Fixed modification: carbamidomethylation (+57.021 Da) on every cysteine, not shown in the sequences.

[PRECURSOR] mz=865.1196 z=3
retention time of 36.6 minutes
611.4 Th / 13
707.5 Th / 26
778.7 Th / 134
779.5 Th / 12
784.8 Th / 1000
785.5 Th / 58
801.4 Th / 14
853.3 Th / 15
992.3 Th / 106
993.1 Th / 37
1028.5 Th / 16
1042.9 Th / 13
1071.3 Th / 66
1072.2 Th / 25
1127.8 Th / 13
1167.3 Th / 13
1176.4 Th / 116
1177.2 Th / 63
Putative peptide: LEPIGTPIESGSINLISPHNYWR - 90%
Modified residues: none | Chemical formula: C118H181N31O35 | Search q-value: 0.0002 | Protein match: Putative serine esterase Rv1835c (Rv1835c, P9WIQ9) | Organism: Mycobacterium tuberculosis | Order taken from the database: L1-E2, P3-I4, G5-T6, P7-R23
Marked peaks:
611.4 Th / 13 = ?
707.5 Th / 26 = ?
778.7 Th / 134 = y13++ or y21-H2O+++
779.5 Th / 12 = ?
784.8 Th / 1000 = y21+++
785.5 Th / 58 = ?
801.4 Th / 14 = ?
853.3 Th / 15 = ?
992.3 Th / 106 = y17++
993.1 Th / 37 = ?
1028.5 Th / 16 = ?
1042.9 Th / 13 = ?
1071.3 Th / 66 = y19++
1072.2 Th / 25 = ?
1127.8 Th / 13 = ?
1167.3 Th / 13 = ?
1176.4 Th / 116 = y21++
1177.2 Th / 63 = ?

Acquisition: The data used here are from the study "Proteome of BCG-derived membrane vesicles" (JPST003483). The sample under study is from Mycobacterium tuberculosis variant bovis BCG. The proteomes of membrane vesicles (extracellular vesicles) from Mycobacterium bovis BCG were compared between two culture conditions: static culture in Sauton's medium, used for vaccine production, and planktonic culture in Mueller-Hinton II broth. Two samples came from each condition. Conditions of this sample: strain: BCG; material: membrane vesicles; extract: SDS-PAGE in-gel tryptic digest. Proteins were subjected to digestion with trypsin. Measurements were performed with LTQ Orbitrap Velos Pro as the instrument. Expect fragment mass errors of up to 0.5 m/z.